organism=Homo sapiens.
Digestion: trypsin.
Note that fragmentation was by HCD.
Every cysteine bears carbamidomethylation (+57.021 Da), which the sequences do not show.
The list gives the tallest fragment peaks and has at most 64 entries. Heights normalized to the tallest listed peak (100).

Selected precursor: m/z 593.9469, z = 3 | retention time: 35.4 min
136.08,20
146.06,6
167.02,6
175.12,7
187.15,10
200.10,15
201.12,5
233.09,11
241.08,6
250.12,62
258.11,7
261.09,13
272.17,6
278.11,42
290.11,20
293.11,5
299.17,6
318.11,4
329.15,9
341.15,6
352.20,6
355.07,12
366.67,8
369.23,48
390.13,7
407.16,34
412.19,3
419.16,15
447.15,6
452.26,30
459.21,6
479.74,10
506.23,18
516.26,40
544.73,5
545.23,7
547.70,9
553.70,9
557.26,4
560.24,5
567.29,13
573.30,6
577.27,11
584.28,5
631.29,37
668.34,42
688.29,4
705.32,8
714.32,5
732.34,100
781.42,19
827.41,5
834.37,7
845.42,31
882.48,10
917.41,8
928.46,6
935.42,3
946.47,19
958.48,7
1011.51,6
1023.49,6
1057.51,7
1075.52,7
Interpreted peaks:
136.08  imm(Y)
175.12  y1
200.10  int(AQ)
250.12  a2
258.11  int(QE)
261.09  b2-NH3
272.17  y2
278.11  b2
293.11  int(YE)
299.17  int(VAQ)
329.15  int(AQE)
352.20  y3-NH3
366.67  y6^2
369.23  y3
390.13  b3-NH3
407.16  b3
452.26  y4-CH4SO
506.23  b4
516.26  y4
560.24  b5-NH3
567.29  y5-CH4SO
577.27  b5
631.29  y5
668.34  y6-CH4SO
688.29  b6-NH3
705.32  b6
714.32  y6-H2O
732.34  y6
781.42  y7-CH4SO
827.41  y7-H2O
834.37  b7
845.42  y7
882.48  y8-CH4SO
917.41  b8-H2O
928.46  y8-H2O
935.42  b8
946.47  y8
1011.51  y9-CH4SO
1057.51  y9-H2O
1075.52  y9
Best match: NYEVAQETLTDM[Oxidation]PPR (99%)
PTMs: oxidation on M12; Calculated monoisotopic mass: 1778.8145 Da; Precursor error: +2.4 ppm; Intensity explained: 80%; Cleavages seen: 13 of 14; From protein: Intraflagellar transport protein 70A (IFT70A, Q86WT1); Residues: 266-280; Organism: Homo sapiens; Order not fixed by the main ion series: N1-Y2